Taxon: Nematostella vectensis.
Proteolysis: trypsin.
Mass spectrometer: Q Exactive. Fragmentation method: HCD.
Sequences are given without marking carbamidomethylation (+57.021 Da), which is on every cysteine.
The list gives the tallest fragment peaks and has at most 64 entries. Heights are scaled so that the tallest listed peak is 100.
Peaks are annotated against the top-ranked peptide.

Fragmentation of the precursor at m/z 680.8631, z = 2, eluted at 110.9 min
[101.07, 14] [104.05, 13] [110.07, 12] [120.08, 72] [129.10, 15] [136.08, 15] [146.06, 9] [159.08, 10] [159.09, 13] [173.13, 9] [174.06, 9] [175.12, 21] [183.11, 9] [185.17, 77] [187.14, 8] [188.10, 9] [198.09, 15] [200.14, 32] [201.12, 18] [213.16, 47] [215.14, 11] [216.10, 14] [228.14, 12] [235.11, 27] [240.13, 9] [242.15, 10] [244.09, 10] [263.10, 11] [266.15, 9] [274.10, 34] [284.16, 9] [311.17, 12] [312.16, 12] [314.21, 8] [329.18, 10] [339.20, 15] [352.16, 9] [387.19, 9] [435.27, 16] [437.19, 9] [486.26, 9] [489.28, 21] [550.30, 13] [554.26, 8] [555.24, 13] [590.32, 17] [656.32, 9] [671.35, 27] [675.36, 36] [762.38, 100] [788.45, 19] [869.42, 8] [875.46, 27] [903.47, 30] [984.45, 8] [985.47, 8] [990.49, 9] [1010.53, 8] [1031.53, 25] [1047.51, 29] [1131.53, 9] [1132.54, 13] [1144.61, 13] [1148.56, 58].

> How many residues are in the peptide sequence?
Number of residues: 12.

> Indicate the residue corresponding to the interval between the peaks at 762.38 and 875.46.
gap=113.08; residue=leucine or isoleucine (L/I); residue mass=113.08

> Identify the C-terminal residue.
Arginine (R)

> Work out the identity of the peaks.
175.12  y1+
435.27  y3+
550.30  y4+
762.38  y6+
875.46  y7+
990.49  y8+
1047.51  y9+
1148.56  y10+
213.16  b2+
314.21  b3+
486.26  b5+
1131.53  y10-NH3+
185.17  a2+
159.08  internal TG
187.14  internal LT-CO
215.14  internal LT
235.11  internal DF-CO
263.10  internal DF
274.10  internal TGD
387.19  internal LTGD
120.08  immonium F
1132.54  y10-NH3+ 13C

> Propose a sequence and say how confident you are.
VLTGDLPDDFLR 99%